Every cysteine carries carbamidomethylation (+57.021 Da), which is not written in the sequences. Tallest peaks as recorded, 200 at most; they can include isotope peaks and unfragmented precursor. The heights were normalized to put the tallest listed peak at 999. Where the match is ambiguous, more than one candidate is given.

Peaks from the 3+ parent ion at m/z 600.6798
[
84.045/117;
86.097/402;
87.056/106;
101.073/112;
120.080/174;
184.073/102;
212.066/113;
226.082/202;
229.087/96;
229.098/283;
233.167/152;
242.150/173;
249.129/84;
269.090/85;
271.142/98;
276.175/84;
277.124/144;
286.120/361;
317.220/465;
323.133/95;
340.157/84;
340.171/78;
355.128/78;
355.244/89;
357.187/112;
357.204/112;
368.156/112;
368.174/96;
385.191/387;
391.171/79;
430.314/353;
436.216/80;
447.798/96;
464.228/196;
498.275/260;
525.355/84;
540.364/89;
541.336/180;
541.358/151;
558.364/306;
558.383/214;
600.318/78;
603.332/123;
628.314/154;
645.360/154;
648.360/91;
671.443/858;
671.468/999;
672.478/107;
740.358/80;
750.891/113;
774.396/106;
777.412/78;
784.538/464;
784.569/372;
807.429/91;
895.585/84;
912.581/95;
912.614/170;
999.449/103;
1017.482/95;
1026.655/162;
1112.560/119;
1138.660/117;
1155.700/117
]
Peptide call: NNGVLFENQLLQIGLK (confidence 99%)
Modified residues: none; Formula: C81H134N22O24; Calculated mass: 1798.9941 Da; Precursor mass error: +13.0 ppm; Share of listed intensity explained: 53%; Source protein: AP-2 complex subunit alpha-2 (AP2A2, O94973); Residues: 713-728; Taxon: Homo sapiens; Neutral mass: 1799.018 Da; Order taken from the database: G14-K16
Ion assignments: 84.045 immonium E-18, 86.097 immonium L/I, 87.056 a1, 120.080 immonium F, 212.066 b2-17, 229.098 b2, 269.090 b3-17, 271.142 internal NGV, 286.120 b3, 317.220 y3, 368.156 b4-17, 385.191 b4, 430.314 y4, 498.275 b5, 541.336 y5-17, 558.364 y5, 628.314 b6-17, 671.443 y6, 774.396 b7, 784.538 y7, 895.585 y8-17, 912.581 y8, 999.449 b9-17, 1026.655 y9, 1112.560 b10-17, 1138.660 y10-17, 1155.700 y10

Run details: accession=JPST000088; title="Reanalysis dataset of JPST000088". organism=Homo sapiens. For digestion, trypsin was used. Source instrument: TripleTOF 5600.